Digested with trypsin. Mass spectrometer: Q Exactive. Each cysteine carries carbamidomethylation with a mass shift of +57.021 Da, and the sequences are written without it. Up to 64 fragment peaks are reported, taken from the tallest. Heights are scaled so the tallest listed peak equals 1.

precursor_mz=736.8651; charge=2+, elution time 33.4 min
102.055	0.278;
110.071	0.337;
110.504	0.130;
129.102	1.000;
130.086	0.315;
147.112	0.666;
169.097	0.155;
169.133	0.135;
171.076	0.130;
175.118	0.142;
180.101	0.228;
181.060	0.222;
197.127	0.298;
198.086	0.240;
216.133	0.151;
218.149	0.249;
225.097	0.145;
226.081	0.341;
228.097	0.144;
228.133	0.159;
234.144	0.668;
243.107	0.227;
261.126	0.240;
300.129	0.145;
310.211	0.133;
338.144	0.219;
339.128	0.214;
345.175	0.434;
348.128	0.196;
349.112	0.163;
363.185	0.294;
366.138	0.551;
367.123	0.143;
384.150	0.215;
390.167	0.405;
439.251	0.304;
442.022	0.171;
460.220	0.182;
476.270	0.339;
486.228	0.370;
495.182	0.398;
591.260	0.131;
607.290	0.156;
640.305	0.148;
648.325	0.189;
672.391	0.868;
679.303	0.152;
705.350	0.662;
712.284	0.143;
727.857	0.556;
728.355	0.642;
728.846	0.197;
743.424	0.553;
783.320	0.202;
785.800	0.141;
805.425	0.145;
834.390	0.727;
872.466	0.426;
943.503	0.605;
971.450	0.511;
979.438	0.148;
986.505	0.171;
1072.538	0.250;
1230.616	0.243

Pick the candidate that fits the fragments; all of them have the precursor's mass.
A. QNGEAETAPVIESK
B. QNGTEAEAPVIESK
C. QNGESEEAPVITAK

The answer is QNGTEAEAPVIESK, option B.

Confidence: very high
Annotation:
129.10: y1-H2O+
672.39: y6+
234.14: y2+
147.11: y1+
728.36: parent-H2O++ 13C
943.50: y9+
727.86: parent-H2O++
743.42: y7+
345.18: y3-H2O+
872.47: y8+
226.08: b2-NH3+
476.27: y4+
130.09: y1-NH3+
439.25: internal-PVIE
197.13: internal-PV
363.19: y3+
102.06: immonium E
1072.54: y10+
1230.62: y12+
243.11: b2+
384.15: b4-NH3+
783.32: b8-H2O+
169.10: internal-AP
216.13: y2-H2O+
979.44: b10-H2O+
300.13: b3+
225.10: b2-H2O+
712.28: b7-H2O+
169.13: internal-PV-CO
310.21: internal-PVI